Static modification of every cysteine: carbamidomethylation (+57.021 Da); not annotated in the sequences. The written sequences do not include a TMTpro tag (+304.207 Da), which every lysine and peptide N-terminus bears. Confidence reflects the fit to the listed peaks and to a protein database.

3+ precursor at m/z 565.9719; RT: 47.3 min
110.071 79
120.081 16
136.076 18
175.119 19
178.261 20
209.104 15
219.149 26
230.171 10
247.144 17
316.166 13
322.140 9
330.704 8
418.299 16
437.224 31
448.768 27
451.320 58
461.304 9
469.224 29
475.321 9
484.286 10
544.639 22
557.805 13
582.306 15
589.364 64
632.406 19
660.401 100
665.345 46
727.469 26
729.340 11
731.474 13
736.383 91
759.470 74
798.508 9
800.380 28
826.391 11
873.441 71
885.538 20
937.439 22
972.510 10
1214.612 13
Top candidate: LGNAVHAM(+15.99)IMYR
Match probability: 0.98
Precursor error: +1.0 ppm | Matched intensity: 75% | Backbone bonds with an ion: 10 of 11 | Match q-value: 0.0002 | Protein: Carnitine O-palmitoyltransferase 1, muscle isoform (Cpt1b, Q924X2) | Residues: 274-285 | Organism: Mus musculus | Neutral mass: 1694.894 Da
Annotation:
| m/z | ion |
|---|---|
| 660.401 | b4 |
| 736.383 | y6-CH4SO |
| 110.071 | H immonium |
| 759.470 | b5 |
| 873.441 | y7-CH4SO |
| 589.364 | b3 |
| 665.345 | y5-CH4SO |
| 469.224 | y3 |
| 800.380 | y6 |
| 448.768 | b6++ |
| 544.639 | p-CH4SO+++ |
| 937.439 | y7 |
| 175.119 | y1 |
| 632.406 | a4 |
| 136.076 | Y immonium |
| 418.299 | b1 |
| 209.104 | internal-HA |
| 582.306 | y4 |
| 731.474 | a5 |
| 557.805 | b8++ |
| 1214.612 | y11-CH4SO |
| 729.340 | y5 |
| 972.510 | y8-CH4SO |
| 484.286 | b7++ |
| 475.321 | b2 |

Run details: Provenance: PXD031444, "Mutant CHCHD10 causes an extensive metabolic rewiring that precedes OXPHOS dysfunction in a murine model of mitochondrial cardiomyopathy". The sample under study is from Mus musculus. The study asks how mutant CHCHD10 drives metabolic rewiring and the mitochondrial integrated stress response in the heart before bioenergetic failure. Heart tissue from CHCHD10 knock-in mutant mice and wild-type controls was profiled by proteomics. Conditions of this sample: material: heart. Enzymatic digestion was performed using trypsin. How were the spectra acquired? On Orbitrap Fusion Lumos, using HCD.